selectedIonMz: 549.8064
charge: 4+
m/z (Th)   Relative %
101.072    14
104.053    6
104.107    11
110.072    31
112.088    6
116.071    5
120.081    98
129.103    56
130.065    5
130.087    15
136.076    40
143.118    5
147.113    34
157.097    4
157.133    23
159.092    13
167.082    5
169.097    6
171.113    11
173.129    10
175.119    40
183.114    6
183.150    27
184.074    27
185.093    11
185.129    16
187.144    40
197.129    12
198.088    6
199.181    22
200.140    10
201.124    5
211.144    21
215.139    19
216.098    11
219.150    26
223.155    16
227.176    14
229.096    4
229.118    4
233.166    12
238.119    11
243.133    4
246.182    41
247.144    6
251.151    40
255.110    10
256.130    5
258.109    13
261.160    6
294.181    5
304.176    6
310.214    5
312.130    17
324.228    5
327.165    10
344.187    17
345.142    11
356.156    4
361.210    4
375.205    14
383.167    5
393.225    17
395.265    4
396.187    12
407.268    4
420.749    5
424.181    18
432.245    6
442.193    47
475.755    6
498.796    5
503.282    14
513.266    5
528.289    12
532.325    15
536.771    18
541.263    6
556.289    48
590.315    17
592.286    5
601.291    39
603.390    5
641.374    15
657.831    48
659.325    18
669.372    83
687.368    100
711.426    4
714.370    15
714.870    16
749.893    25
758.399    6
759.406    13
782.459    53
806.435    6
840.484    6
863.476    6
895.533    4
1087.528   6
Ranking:
- HLAAYLLLTLGGNTAPSAADVK (high, 99%)
Intensity explained: 45%; Backbone bonds with an ion: 16 of 21; Protein match: 60S acidic ribosomal protein P2 (NCU00979, Q7SGE3); Protein's organism: Neurospora crassa; Residues whose order the peaks leave open: H1-L2, G11-T14
Fragment matches:
110.07 → H immonium
129.10 → y1-H2O
130.09 → y1-NH3
136.08 → Y immonium
147.11 → y1
223.16 → a2
238.12 → int. APS-H2O
246.18 → y2
251.15 → b2
256.13 → int. APS
258.11 → int. AAD
304.18 → b3-H2O
327.17 → int. APSA
344.19 → y7 2+
345.14 → int. SAAD
361.21 → y3
393.23 → b4
432.25 → y4
442.19 → int. PSAAD
498.80 → b9 2+
503.28 → y5
541.26 → int. PSAADV
556.29 → b5
590.32 → y6
641.37 → a6
669.37 → b6
687.37 → y7
758.40 → y8
782.46 → b7
895.53 → b8
1087.53 → y12

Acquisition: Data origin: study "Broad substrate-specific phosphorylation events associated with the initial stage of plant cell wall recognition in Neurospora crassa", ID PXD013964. The sample comes from Neurospora crassa. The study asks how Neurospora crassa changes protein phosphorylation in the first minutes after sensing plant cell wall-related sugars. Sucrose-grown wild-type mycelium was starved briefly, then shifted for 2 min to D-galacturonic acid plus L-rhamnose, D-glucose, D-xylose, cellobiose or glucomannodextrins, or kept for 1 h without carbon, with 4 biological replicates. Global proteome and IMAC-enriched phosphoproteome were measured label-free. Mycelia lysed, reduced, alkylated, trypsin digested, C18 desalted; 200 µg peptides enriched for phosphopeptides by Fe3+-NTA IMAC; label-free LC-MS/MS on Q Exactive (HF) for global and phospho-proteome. Experimental condition: strain: FGSC 2489; genotype: wild type; medium: Vogel's salts, pre-grown on 2% sucrose; treatment: D-galacturonic acid + L-rhamnose; dose: 1 mM each; time: 2 minute. The sample was digested using trypsin.